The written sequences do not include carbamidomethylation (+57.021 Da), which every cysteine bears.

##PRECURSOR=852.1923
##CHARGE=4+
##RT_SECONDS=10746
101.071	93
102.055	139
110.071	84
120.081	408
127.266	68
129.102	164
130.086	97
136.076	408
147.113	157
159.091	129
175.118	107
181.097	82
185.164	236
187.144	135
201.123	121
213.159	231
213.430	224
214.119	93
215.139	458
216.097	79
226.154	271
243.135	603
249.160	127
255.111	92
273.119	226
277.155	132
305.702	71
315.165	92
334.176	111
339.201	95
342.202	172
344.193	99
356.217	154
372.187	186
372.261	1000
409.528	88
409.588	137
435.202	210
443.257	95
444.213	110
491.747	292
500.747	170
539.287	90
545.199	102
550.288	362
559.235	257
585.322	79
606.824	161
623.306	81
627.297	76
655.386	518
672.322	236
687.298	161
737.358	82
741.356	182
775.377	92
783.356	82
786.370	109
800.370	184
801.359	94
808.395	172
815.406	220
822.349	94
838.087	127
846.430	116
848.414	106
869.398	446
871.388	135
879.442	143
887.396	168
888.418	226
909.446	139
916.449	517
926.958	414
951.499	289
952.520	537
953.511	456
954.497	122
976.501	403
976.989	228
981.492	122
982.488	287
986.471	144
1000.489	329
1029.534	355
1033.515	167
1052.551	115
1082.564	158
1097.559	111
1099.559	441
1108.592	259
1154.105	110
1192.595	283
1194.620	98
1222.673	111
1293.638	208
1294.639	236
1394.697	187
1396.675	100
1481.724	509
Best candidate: ITDNDIQSLVLEIVGTNVSTTYITCPADPKK (prob. 0.99)
Modified residues: only the fixed ones; Share of listed intensity explained: 60%; From protein: CFA20 domain-containing protein (DPMN_169936, A0A9D4DYL4); Position in protein: 37-67; Neutral mass: 3404.740 Da; Residues whose order the peaks leave open: I1-T2, D3-N4, E12-I13, G15-V18, P26-D28, P29-K30
Peak assignments:
imm. Q 101.071
imm. E 102.055
y1-H2O 129.102
y1-NH3 130.086
imm. Y 136.076
y1 147.113
internal-LV-CO 185.164
a2 187.144
internal-SL 201.123
internal-LV 213.159
internal-NV 214.119
b2 215.139
internal-QS 216.097
internal-PK 226.154
internal-LE 243.135
internal-YI-CO 249.160
internal-GTN 273.119
internal-YI 277.155
internal-TNV 315.165
internal-VLE 342.202
internal-LEI 356.217
internal-VGTN 372.187
y3 372.261
b4 444.213
b5 559.235
y6 655.386
b6 672.322
y13++ 741.356
b7-NH3 783.356
b7 800.370
y7 815.406
b8-H2O 869.398
b8 887.396
y8 916.449
y17++ 926.958
y18++ 976.501
b9-H2O 982.488
b9 1000.489
y9 1029.534
y20++ 1097.559
b10 1099.559
y21++ 1154.105
y10 1192.595
b11-H2O 1194.620
y11 1293.638
y11 iso1 1294.639
y12 1394.697
y13 1481.724

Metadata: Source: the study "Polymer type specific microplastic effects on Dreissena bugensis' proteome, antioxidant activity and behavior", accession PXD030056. The sample was obtained from Dreissena rostriformis bugensis. The sample: material: digestive gland. The digest was prepared with trypsin. Instrument for these spectra: Q Exactive HF-X.